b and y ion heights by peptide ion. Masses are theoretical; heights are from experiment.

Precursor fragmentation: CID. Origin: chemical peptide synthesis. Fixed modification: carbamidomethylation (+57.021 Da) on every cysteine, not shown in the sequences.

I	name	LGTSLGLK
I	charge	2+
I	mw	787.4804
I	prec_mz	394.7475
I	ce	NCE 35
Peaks
675.404 71 "y7"
618.382 100 "y6"
517.334 14 "y5"
317.218 14 "y3"
171.113 43 "b2"
END

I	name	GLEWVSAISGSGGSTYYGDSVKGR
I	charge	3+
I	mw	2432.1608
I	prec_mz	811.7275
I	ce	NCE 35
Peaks
1145.559 2 "y10"
1144.563 1 "b12"
1132.035 8 "y22++"
1101.521 1 "b22++"
1087.542 6 "b11"
1067.514 29 "y21++"
1044.511 1 "y9"
1000.510 2 "b10"
974.474 40 "y20++"
943.488 13 "b9"
924.940 100 "y19++"
881.448 26 "y8"
856.456 11 "b8"
845.905 41 "y17++"
789.363 61 "y16++"
745.847 65 "y15++"
743.372 10 "b7"
718.384 4 "y7"
717.336 13 "y14++"
673.820 10 "y13++"
672.335 6 "b6"
661.363 1 "y6"
645.310 7 "y12++"
616.799 2 "y11++"
585.303 13 "b5"
573.283 2 "y10++"
546.336 2 "y5"
486.235 5 "b4"
441.227 3 "y8++"
360.235 1 "y3"
300.155 2 "b3"
END

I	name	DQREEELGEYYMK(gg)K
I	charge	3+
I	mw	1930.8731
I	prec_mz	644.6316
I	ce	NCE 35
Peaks
1249.533 14 "b10"
1086.470 40 "b9"
1032.482 26 "y7"
975.460 12 "y6"
957.427 16 "b8"
908.930 16 "y13++"
900.406 38 "b7"
893.391 22 "b13++"
846.418 71 "y5"
844.901 7 "y12++"
787.322 38 "b6"
772.322 9 "b12++"
706.802 19 "b11++"
702.329 3 "y10++"
683.354 100 "y4"
658.279 10 "b5"
637.808 5 "y9++"
625.270 41 "b10++"
573.287 28 "y8++"
543.739 88 "b9++"
529.237 16 "b4"
520.291 64 "y3"
516.745 24 "y7++"
488.234 10 "y6++"
479.217 34 "b8++"
450.707 12 "b7++"
423.713 26 "y5++"
400.194 5 "b3"
394.164 2 "b6++"
389.251 21 "y2"
342.181 3 "y4++"
260.649 3 "y3++"
244.093 2 "b2"
END

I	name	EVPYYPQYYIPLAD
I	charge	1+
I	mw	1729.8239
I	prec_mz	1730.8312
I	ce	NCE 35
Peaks
1597.794 31 "b13"
1526.757 9 "b12"
1502.720 32 "y12"
1316.620 100 "b10"
1242.604 6 "y10"
1203.536 11 "b9"
1079.541 21 "y9"
1040.472 5 "b8"
877.409 1 "b7"
854.429 1 "y7"
END

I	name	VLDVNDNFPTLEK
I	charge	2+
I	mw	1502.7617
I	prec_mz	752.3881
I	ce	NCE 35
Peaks
1357.663 7 "b12"
1291.616 48 "y11"
1228.621 6 "b11"
1176.589 21 "y10"
1115.537 2 "b10"
1077.521 94 "y9"
963.478 33 "y8"
917.436 20 "b8"
848.451 26 "y7"
770.368 4 "b7"
734.408 31 "y6"
702.854 12 "y12++"
656.325 8 "b6"
646.312 15 "y11++"
588.798 30 "y10++"
587.340 100 "y5"
541.298 7 "b5"
539.264 7 "y9++"
490.287 5 "y4"
427.255 9 "b4"
389.239 6 "y3"
328.187 25 "b3"
276.155 7 "y2"
213.160 1 "b2"
END

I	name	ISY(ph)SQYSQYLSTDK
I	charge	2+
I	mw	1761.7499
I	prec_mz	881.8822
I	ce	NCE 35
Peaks
1649.673 2 "y13"
1616.652 7 "b13"
1562.641 7 "y12"
1501.625 2 "b12"
1400.577 4 "b11"
1319.611 34 "y11"
1313.545 29 "b10"
1232.579 19 "y10"
1200.461 16 "b9"
1104.521 73 "y9"
1037.398 13 "b8"
941.457 100 "y8"
909.339 3 "b7"
854.425 26 "y7"
825.340 16 "y13++"
822.307 21 "b6"
781.824 10 "y12++"
726.367 43 "y6"
660.309 3 "y11++"
659.244 15 "b5"
616.793 2 "y10++"
563.304 24 "y5"
531.185 6 "b4"
450.219 50 "y4"
444.153 8 "b3"
363.187 9 "y3"
262.140 3 "y2"
END

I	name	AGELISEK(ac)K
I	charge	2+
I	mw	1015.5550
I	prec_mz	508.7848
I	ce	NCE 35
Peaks
888.504 2 "y7"
870.457 9 "b8"
759.461 20 "y6"
700.351 2 "b7"
646.377 54 "y5"
571.309 6 "b6"
533.293 100 "y4"
484.277 42 "b5"
473.266 4 "y8++"
446.261 12 "y3"
444.755 6 "y7++"
435.732 5 "b8++"
371.193 29 "b4"
317.218 9 "y2"
258.108 13 "b3"
147.113 1 "y1"
END

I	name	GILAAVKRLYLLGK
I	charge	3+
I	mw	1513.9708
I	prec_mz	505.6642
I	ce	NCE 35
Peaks
706.450 2 "y6"
684.940 2 "b13++"
672.940 100 "y12++"
656.429 2 "b12++"
616.398 59 "y11++"
599.887 2 "b11++"
593.366 2 "y5"
580.879 26 "y10++"
545.361 12 "y9++"
543.345 1 "b10++"
495.827 3 "y8++"
461.813 1 "b9++"
431.779 2 "y7++"
430.302 1 "y4"
426.271 2 "b5"
355.234 2 "b4"
284.197 6 "b3"
171.113 5 "b2"
END

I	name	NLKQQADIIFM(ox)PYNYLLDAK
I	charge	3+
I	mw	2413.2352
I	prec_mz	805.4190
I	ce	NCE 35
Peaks
1503.755 2 "y12"
1390.671 10 "y11"
1318.682 9 "b11"
1243.603 21 "y10"
1171.647 11 "b10"
1150.603 1 "y19++"
1134.572 4 "b19++"
1099.054 13 "b18++"
1096.567 100 "y9"
1094.061 6 "y18++"
1041.540 9 "b17++"
1030.014 7 "y17++"
1024.579 30 "b9"
999.515 5 "y8"
984.998 7 "b16++"
965.985 4 "y16++"
928.456 8 "b15++"
911.495 20 "b8"
901.955 2 "y15++"
846.924 2 "b14++"
836.451 7 "y7"
798.410 2 "b7"
789.903 7 "b13++"
752.381 12 "y12++"
722.408 6 "y6"
708.371 3 "b12++"
695.839 49 "y11++"
683.383 5 "b6"
659.845 49 "b11++"
622.305 26 "y10++"
612.346 4 "b5"
586.327 16 "b10++"
559.345 5 "y5"
548.787 32 "y9++"
512.793 10 "b9++"
484.288 4 "b4"
456.251 6 "b8++"
446.261 5 "y4"
399.709 1 "b7++"
356.229 4 "b3"
342.195 2 "b6++"
333.177 7 "y3"
END

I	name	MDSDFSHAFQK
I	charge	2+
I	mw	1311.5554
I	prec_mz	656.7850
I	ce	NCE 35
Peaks
1181.522 7 "y10"
1166.457 19 "b10"
1066.495 12 "y9"
1038.399 14 "b9"
979.463 9 "y8"
891.330 12 "b8"
864.436 42 "y7"
820.293 12 "b7"
717.368 36 "y6"
683.234 3 "b6"
630.336 23 "y5"
596.202 10 "b5"
591.265 30 "y10++"
583.732 5 "b10++"
533.751 100 "y9++"
519.703 3 "b9++"
493.277 19 "y4"
490.235 7 "y8++"
449.134 14 "b4"
446.169 2 "b8++"
432.722 8 "y7++"
422.240 12 "y3"
410.650 2 "b7++"
359.188 1 "y6++"
334.107 4 "b3"
315.672 4 "y5++"
275.171 4 "y2"
247.075 5 "b2"
END

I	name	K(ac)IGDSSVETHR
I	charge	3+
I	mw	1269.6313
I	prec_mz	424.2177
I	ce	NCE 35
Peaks
729.378 3 "b7"
641.337 4 "y5"
630.309 7 "b6"
550.770 10 "y10++"
548.767 2 "b10++"
543.277 6 "b5"
542.268 26 "y4"
494.228 100 "y9++"
465.717 2 "y8++"
456.245 4 "b4"
413.226 14 "y3"
408.204 13 "y7++"
364.688 2 "y6++"
321.172 6 "y5++"
312.178 5 "y2"
284.197 10 "b2"
271.638 3 "y4++"
207.116 2 "y3++"
175.119 3 "y1"
142.602 2 "b2++"
END

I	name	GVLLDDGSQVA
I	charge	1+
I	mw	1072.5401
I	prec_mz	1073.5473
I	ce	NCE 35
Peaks
984.500 100 "b10"
917.457 2 "y9"
885.431 23 "b9"
804.373 4 "y8"
757.373 5 "b8"
691.289 4 "y7"
670.341 2 "b7"
613.319 5 "b6"
576.262 2 "y6"
498.292 1 "b5"
END